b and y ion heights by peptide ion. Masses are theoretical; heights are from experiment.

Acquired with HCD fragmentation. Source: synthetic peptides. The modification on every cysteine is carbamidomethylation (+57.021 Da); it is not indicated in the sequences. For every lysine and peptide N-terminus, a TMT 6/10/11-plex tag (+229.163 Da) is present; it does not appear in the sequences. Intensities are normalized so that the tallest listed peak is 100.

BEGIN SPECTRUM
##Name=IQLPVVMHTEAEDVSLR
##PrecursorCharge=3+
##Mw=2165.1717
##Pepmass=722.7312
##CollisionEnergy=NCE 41
# mz | RA | annotation
1582.789 | 2 | y14
1386.668 | 2 | y12
1287.600 | 7 | y11
1156.559 | 15 | y10
1019.500 | 35 | y9
1010.627 | 14 | b7
918.453 | 18 | y8
879.586 | 37 | b6
846.945 | 1 | b13++
789.410 | 21 | y7
780.518 | 59 | b5
718.373 | 5 | y6
681.450 | 11 | b4
584.397 | 100 | b3
578.783 | 1 | y10++
574.347 | 2 | b8++
474.303 | 49 | y4
471.313 | 72 | b2
375.235 | 6 | y3
343.254 | 28 | b1
288.203 | 5 | y2
175.119 | 36 | y1
END SPECTRUM

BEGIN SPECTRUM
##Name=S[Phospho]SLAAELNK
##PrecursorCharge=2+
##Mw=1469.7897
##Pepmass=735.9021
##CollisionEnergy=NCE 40
# mz | RA | annotation
1095.528 | 1 | b8
1074.636 | 15 | y8
987.604 | 12 | y7
874.520 | 35 | y6
868.401 | 6 | b6
803.482 | 38 | y5
739.359 | 8 | b5
732.445 | 32 | y4
668.322 | 15 | b4
603.403 | 61 | y3
597.285 | 17 | b3
490.319 | 82 | y2
484.201 | 6 | b2
397.169 | 42 | b1
376.276 | 100 | y1
END SPECTRUM

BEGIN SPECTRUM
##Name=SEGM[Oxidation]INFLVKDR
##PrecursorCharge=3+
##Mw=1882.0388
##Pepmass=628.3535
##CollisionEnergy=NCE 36
# mz | RA | annotation
1233.752 | 2 | y8
1137.581 | 1 | b8
1120.668 | 8 | y7
1024.497 | 3 | b7
1006.625 | 8 | y6
877.429 | 8 | b6
859.556 | 11 | y5
854.971 | 15 | b11++
797.457 | 2 | b10++
783.929 | 1 | y11++
763.386 | 6 | b5
746.472 | 14 | y4
650.302 | 20 | b4
647.404 | 9 | y3
617.379 | 10 | y8++
560.837 | 7 | y7++
503.816 | 8 | y6++
503.266 | 15 | b3
446.245 | 14 | b2
430.282 | 6 | y5++
373.740 | 5 | y4++
324.206 | 3 | y3++
317.202 | 10 | b1
290.146 | 5 | y2
175.119 | 100 | y1
END SPECTRUM

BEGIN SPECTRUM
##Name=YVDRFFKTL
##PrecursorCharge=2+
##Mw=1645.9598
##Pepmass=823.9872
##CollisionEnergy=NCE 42
# mz | RA | annotation
1254.741 | 7 | y8
1057.567 | 16 | b6
884.544 | 37 | y5
763.430 | 23 | b4
758.440 | 11 | b8++
737.476 | 21 | y4
707.916 | 10 | b7++
627.874 | 4 | y8++
607.329 | 100 | b3
590.407 | 24 | y3
520.826 | 46 | y6++
492.302 | 35 | b2
393.234 | 81 | b1
382.219 | 7 | b4++
END SPECTRUM

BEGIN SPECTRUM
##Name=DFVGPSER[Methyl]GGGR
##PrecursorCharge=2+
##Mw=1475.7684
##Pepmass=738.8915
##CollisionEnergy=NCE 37
# mz | RA | annotation
1302.664 | 6 | b11
1132.586 | 8 | y11
985.517 | 4 | y10
961.483 | 11 | b7
886.449 | 6 | y9
832.440 | 4 | b6
829.427 | 5 | y8
651.836 | 9 | b11++
648.355 | 13 | b4
591.334 | 19 | b3
566.797 | 100 | y11++
566.303 | 3 | b8++
516.300 | 6 | y5
493.262 | 6 | y10++
492.266 | 26 | b2
443.728 | 6 | y9++
346.183 | 7 | y4
345.197 | 40 | b1
175.119 | 12 | y1
END SPECTRUM

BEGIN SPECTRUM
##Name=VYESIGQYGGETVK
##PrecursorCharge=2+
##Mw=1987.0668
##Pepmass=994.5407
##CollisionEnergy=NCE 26
# mz | RA | annotation
1659.843 | 39 | y13
1612.806 | 24 | b13
1513.737 | 11 | b12
1496.779 | 23 | y12
1412.690 | 25 | b11
1367.737 | 43 | y11
1283.647 | 5 | b10
1280.705 | 16 | y10
1226.625 | 12 | b9
1169.604 | 41 | b8
1167.621 | 95 | y9
1110.599 | 20 | y8
1006.541 | 52 | b7
982.541 | 52 | y7
878.482 | 26 | b6
830.425 | 7 | y13++
821.461 | 72 | b5
819.477 | 65 | y6
762.456 | 16 | y5
708.377 | 46 | b4
705.434 | 7 | y4
621.345 | 73 | b3
576.392 | 42 | y3
492.302 | 34 | b2
475.344 | 24 | y2
376.276 | 100 | y1
329.239 | 74 | b1
END SPECTRUM

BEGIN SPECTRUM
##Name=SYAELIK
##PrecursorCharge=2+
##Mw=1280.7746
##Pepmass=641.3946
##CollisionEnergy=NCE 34
# mz | RA | annotation
965.587 | 35 | y6
906.513 | 57 | b6
802.524 | 38 | y5
793.429 | 76 | b5
731.486 | 34 | y4
680.345 | 85 | b4
602.444 | 50 | y3
551.303 | 34 | b3
489.360 | 45 | y2
480.266 | 39 | b2
376.276 | 100 | y1
317.202 | 50 | b1
END SPECTRUM

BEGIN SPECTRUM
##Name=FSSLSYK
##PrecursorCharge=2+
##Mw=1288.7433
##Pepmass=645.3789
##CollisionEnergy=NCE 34
# mz | RA | annotation
913.519 | 3 | y6
826.487 | 14 | y5
751.419 | 19 | b5
739.455 | 9 | y4
664.387 | 21 | b4
626.371 | 34 | y3
551.303 | 27 | b3
539.339 | 17 | y2
464.271 | 16 | b2
376.276 | 100 | y1
END SPECTRUM

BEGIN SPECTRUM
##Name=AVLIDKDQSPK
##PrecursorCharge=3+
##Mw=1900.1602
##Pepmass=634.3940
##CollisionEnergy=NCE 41
# mz | RA | annotation
1428.846 | 2 | b9
1388.815 | 2 | y8
1341.814 | 2 | b8
1275.731 | 5 | y7
1213.756 | 4 | b7
1160.704 | 3 | y6
803.446 | 18 | y5
800.987 | 9 | y10++
763.453 | 1 | b10++
751.453 | 14 | y9++
741.471 | 50 | b5
714.927 | 9 | b9++
694.911 | 9 | y8++
688.419 | 36 | y4
671.411 | 31 | b8++
638.369 | 10 | y7++
626.444 | 24 | b4
607.381 | 44 | b7++
580.856 | 43 | y6++
560.361 | 27 | y3
549.868 | 5 | b6++
513.360 | 69 | b3
473.328 | 100 | y2
400.276 | 79 | b2
376.276 | 27 | y1
301.207 | 80 | b1
237.168 | 2 | y2++
END SPECTRUM

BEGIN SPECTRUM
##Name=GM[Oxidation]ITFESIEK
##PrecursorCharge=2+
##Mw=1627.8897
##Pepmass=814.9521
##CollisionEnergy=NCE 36
# mz | RA | annotation
1253.629 | 10 | b9
1195.677 | 20 | y8
1124.586 | 5 | b8
1082.593 | 53 | y7
1011.502 | 7 | b7
981.545 | 58 | y6
924.470 | 13 | b6
834.477 | 38 | y5
795.427 | 8 | b5
705.434 | 63 | y4
648.359 | 12 | b4
618.402 | 25 | y3
547.311 | 15 | b3
505.318 | 52 | y2
434.227 | 24 | b2
376.276 | 100 | y1
287.192 | 25 | b1
END SPECTRUM

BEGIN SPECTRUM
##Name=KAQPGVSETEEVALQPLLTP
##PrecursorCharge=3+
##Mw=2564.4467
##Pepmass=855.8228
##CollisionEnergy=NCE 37
# mz | RA | annotation
1039.666 | 3 | b6
949.535 | 6 | b14++
892.993 | 41 | b13++
857.475 | 37 | b12++
807.941 | 100 | b11++
786.524 | 12 | b3
743.419 | 34 | b10++
678.898 | 17 | b9++
658.465 | 2 | b2
628.374 | 18 | b8++
587.428 | 4 | b1
563.853 | 4 | b7++
520.337 | 12 | b6++
470.803 | 3 | b5++
393.766 | 4 | b3++
217.118 | 7 | y2
116.071 | 8 | y1
END SPECTRUM

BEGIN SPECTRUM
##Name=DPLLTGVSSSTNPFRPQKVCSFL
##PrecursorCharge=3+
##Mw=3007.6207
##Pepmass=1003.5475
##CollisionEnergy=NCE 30
# mz | RA | annotation
1401.742 | 5 | b12
1332.723 | 76 | y22++
1227.654 | 10 | y20++
1207.671 | 15 | y8
1171.112 | 22 | y19++
1120.588 | 23 | y18++
1042.543 | 16 | y16++
999.027 | 9 | y15++
982.559 | 7 | y6
925.556 | 10 | b7
911.995 | 5 | y13++
901.486 | 17 | b15++
826.487 | 5 | b6
804.450 | 7 | y11++
769.466 | 12 | b5
682.390 | 5 | y9++
668.418 | 13 | b4
555.334 | 12 | b3
442.250 | 3 | b2
345.197 | 100 | b1
END SPECTRUM

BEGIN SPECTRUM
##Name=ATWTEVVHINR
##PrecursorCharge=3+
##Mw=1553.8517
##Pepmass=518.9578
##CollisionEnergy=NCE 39
# mz | RA | annotation
1016.561 | 8 | b7
967.532 | 7 | y8
917.493 | 26 | b6
866.484 | 15 | y7
818.425 | 100 | b5
737.442 | 26 | y6
689.382 | 38 | b4
638.373 | 68 | y5
588.334 | 36 | b3
577.314 | 2 | b8++
539.305 | 97 | y4
484.270 | 2 | y8++
402.246 | 89 | y3
369.224 | 3 | y6++
319.690 | 11 | y5++
301.207 | 17 | b1
289.162 | 22 | y2
270.156 | 66 | y4++
175.119 | 25 | y1
END SPECTRUM

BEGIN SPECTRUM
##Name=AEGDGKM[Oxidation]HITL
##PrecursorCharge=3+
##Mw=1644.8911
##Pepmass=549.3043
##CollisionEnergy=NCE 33
# mz | RA | annotation
707.382 | 6 | b9++
650.840 | 86 | b8++
602.298 | 29 | b4
582.310 | 100 | b7++
522.807 | 10 | y7++
508.792 | 45 | b6++
483.293 | 4 | y4
430.250 | 6 | b2
346.234 | 4 | y3
233.150 | 20 | y2
END SPECTRUM